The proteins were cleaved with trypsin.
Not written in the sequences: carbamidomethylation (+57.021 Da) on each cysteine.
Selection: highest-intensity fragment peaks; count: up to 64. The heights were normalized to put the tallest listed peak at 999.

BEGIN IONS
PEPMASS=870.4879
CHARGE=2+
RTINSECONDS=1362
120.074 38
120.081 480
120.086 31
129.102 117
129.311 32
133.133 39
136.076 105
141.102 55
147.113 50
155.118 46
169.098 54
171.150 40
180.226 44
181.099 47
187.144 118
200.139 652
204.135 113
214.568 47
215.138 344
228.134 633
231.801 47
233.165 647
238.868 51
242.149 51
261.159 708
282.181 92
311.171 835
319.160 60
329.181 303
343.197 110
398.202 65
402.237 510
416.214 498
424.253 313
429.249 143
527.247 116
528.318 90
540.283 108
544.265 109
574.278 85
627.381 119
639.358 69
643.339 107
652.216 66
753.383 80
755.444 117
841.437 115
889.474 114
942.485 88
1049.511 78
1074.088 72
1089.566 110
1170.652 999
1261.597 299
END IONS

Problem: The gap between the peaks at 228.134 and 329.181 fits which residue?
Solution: The two peaks differ by 101.047; this matches threonine (T), residue mass 101.048.

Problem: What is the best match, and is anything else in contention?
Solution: NITLQPAIFVVQPDGK (confident)

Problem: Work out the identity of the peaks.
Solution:
120.081 imm. F
129.102 y1-H2O
141.102 internal PA-CO
147.113 y1
169.098 internal PA
187.144 internal IT-CO
200.139 a2
204.135 y2
215.138 internal IT
228.134 b2
233.165 internal IF-CO
242.149 internal LQ
261.159 internal IF
282.181 internal PAI
311.171 b3-H2O
319.160 y3
329.181 b3
343.197 internal TLQ
398.202 y4-H2O
416.214 y4
424.253 b4-H2O
429.249 internal PAIF
527.247 y5-NH3
528.318 internal PAIFV
544.265 y5
627.381 internal PAIFVV
643.339 y6
889.474 y8
1170.652 y11

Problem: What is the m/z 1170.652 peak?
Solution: The annotation at m/z 1170.652 is y11, which stands for the last 11 residues (PAIFVVQPDGK), charge 1+.